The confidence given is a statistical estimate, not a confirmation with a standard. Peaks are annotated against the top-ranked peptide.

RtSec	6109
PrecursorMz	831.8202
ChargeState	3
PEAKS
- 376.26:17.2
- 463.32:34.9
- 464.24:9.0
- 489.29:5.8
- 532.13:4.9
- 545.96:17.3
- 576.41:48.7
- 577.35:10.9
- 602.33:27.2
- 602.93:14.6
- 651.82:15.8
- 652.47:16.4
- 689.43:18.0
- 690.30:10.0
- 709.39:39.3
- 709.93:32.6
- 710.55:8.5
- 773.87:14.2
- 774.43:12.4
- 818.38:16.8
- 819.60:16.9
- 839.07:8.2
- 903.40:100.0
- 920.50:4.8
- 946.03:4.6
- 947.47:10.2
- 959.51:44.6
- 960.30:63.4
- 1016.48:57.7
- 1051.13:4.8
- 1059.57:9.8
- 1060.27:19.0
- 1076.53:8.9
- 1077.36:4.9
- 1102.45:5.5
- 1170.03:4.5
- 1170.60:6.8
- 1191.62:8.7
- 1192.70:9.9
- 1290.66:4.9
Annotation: 376.26: y1, 463.32: y2, 576.41: y3, 689.43: y4, 818.38: y5, 947.47: y6, 1076.53: y7, 1191.62: y8, 1290.66: y9, 920.50: b4, 489.29: b5^2, 545.96: b6^2, 602.33: b7^2, 651.82: b8^2, 709.39: b9^2, 773.87: b10^2, 903.40: b12^2, 1016.48: b14^2, 959.51: b13^2 or b5-H2O, 464.24: y2 M+1, 577.35: y3 M+1, 690.30: y4 M+1, 1077.36: y7 M+1
Assignment: [TMT6plex]-FK[TMT6plex]GEGLLVDEEEIISK[TMT6plex] (firm, 99%)
Chemical formula: C105[13C]12H192N21[15N]3O34
Neutral mass: 2492.439 Da

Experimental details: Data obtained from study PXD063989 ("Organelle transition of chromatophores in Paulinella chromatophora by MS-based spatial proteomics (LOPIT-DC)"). Sample source (organism): Paulinella chromatophora. Conditions of this sample: material: cells; channels: 10 differential centrifugation fractions plus whole cell lysate. Proteins were cut into peptides with trypsin. Recorded with CID fragmentation (instrument: Orbitrap Fusion Lumos). MS2 resolution: low (0.5 m/z tolerance).